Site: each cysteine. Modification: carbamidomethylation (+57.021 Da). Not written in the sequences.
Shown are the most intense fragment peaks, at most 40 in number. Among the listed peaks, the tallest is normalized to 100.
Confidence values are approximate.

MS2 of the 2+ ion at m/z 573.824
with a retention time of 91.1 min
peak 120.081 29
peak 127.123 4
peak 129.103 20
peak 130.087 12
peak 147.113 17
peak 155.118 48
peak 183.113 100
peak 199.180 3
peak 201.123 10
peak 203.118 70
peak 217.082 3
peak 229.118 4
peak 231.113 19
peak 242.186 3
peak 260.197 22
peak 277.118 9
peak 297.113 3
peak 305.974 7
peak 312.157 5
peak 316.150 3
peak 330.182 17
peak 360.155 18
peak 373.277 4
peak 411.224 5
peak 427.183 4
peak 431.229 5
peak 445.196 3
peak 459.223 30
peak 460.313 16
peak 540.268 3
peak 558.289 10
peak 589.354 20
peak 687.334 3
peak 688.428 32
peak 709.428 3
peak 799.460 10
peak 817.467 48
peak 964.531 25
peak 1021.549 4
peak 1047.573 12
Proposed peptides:
- [+26.0157]-VGFEVESILK (confidence 85%)
PTMs: an acetaldehyde adduct on the N-terminus | Monoisotopic mass: 1145.6332 Da | Explained intensity: 77% | Bonds covered: 9 of 9 | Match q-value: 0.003 | Protein: Acetyltransferase (CD630_11900, Q18B56) | Species: Clostridioides difficile
Matched peaks: 120.08 (Imm-F), 129.10 (y(1)-H2O), 130.09 (y(1)-NH3), 147.11 (y(1)), 155.12 (a(2)), 183.11 (b(2)), 201.12 (int(SI)), 217.08 (int(ES)), 229.12 (int(EV)), 242.19 (y(2)-H2O), 260.20 (y(2)), 277.12 (int(FE)), 316.15 (int(VES)), 330.18 (b(3)), 373.28 (y(3)), 431.23 (a(4)), 445.20 (int(EVES)), 459.22 (b(4)), 460.31 (y(4)), 558.29 (b(5)), 589.35 (y(5)), 687.33 (b(6)), 688.43 (y(6)), 799.46 (y(7)-H2O), 817.47 (y(7)), 964.53 (y(8)), 1021.55 (y(9))

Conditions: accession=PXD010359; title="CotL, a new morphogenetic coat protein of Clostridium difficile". Species of origin: Clostridioides difficile 630. The protein sample was treated with trypsin for digestion. Setup: Q Exactive HF, HCD.